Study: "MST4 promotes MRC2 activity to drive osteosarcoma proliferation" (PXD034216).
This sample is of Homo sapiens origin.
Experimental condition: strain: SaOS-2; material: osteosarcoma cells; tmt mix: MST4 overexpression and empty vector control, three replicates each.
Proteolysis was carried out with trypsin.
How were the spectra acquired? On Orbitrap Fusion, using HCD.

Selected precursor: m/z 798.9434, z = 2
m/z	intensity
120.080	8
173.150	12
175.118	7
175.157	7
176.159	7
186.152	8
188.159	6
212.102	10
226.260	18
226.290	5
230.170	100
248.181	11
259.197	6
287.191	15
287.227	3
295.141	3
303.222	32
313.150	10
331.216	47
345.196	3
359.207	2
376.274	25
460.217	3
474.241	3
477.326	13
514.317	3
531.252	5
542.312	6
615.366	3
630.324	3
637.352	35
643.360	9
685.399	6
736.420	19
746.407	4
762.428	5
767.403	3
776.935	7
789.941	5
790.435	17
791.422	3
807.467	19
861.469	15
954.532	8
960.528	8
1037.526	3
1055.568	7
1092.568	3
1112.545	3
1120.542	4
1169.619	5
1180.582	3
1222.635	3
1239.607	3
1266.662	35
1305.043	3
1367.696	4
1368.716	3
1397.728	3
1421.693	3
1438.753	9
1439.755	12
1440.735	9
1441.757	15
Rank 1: [TMT6plex]-TPNTFAVC[Carbamidomethyl]TK[TMT6plex] 0.99
Formula: C65[13C]8H119N15[15N]2O20S | Error: -1.5 ppm | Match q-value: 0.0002 | Source protein: Kinesin-like protein KIF1B (KIF1B, O60333) | Measured neutral mass: 1595.872 Da
Labelled peaks:
m/z 230.170: whole tag
m/z 331.216: b1
m/z 1266.662: y9
m/z 637.352: y3
m/z 303.222: a1
m/z 376.274: y1
m/z 736.420: y4
m/z 807.467: y5
m/z 790.435: b5
m/z 861.469: b6
m/z 477.326: y2
m/z 313.150: int. PNT
m/z 212.102: int. PN
m/z 643.360: b4
m/z 954.532: y6
m/z 120.080: immonium F
m/z 960.528: b7
m/z 1055.568: y7
m/z 542.312: b3
m/z 1169.619: y8
m/z 789.941: prec-H2O^2
m/z 762.428: a5
m/z 531.252: int. PNTFA
m/z 615.366: a4
m/z 460.217: int. PNTF
m/z 295.141: int. PNT-H2O
m/z 630.324: int. PNTFAV
m/z 514.317: a3